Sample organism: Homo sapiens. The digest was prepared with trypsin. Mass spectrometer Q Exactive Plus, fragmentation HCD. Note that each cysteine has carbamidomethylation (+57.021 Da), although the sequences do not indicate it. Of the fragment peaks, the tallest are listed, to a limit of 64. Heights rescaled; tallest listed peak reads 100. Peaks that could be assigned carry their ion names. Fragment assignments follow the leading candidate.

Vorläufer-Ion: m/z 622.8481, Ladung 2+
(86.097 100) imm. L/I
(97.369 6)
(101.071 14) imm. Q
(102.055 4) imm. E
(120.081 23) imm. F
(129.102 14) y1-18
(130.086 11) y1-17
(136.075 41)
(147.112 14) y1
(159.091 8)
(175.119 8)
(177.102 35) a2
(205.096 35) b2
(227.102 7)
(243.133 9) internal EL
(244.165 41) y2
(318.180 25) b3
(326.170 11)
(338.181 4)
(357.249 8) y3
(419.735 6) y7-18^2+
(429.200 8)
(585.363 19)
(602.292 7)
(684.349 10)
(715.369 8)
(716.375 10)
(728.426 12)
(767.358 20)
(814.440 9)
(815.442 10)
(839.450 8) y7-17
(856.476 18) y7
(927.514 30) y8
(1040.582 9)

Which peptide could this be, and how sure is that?
GFLAQEELLPK
P(correct): 99%

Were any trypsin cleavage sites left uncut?
No missed sites.

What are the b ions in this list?
b2 and b3.

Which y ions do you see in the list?
y1, y2, y3, y7 and y8.